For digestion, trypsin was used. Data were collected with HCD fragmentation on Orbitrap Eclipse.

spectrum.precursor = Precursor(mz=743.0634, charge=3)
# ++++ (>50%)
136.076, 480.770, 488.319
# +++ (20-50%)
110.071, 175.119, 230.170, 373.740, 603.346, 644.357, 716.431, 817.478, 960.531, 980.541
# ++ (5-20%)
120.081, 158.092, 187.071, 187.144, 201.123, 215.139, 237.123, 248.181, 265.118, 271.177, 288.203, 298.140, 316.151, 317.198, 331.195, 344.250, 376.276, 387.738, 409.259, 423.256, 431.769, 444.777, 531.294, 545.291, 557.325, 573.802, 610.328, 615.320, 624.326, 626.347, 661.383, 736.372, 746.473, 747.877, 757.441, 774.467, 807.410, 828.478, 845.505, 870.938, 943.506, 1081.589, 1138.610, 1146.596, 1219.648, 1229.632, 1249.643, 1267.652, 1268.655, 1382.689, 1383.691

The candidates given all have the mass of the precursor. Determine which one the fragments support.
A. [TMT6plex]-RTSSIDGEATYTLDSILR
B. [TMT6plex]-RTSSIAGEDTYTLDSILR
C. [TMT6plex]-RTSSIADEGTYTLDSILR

Option C.

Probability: 99%
Assignments: 480.770 [b7 2+], 488.319 [y4], 136.076 [Y immonium], 175.119 [y1], 817.478 [y7], 230.170 [cleaved tag], 960.531 [b7], 603.346 [y5], 644.357 [b4-NH3], 716.431 [y6], 980.541 [y8], 573.802 [b9 2+], 1138.610 [y10], 271.177 [y2-NH3], 237.123 [internal TY-CO], 545.291 [b8 2+], 331.195 [b4 2+], 746.473 [a5], 757.441 [b5-NH3], 1268.655 [y11 M+1], 943.506 [b7-NH3], 615.320 [b10-H2O 2+], 624.326 [b10 2+], 423.256 [b6 2+], 1267.652 [y11], 661.383 [b4], 774.467 [b5], 387.738 [b5 2+], 1081.589 [y9], 187.144 [internal TL-CO], 316.151 [internal LDS], 1146.596 [b9], 298.140 [internal LDS-H2O], 1383.691 [y12 M+1], 1229.632 [b10-H2O], 158.092 [y1-NH3], 845.505 [b6], 557.325 [b3-NH3], 265.118 [internal TY], 288.203 [y2], 215.139 [internal TL], 187.071 [internal AD], 870.938 [y16 2+], 1382.689 [y12], 1249.643 [y11-H2O], 828.478 [b6-NH3], 201.123 [internal SI]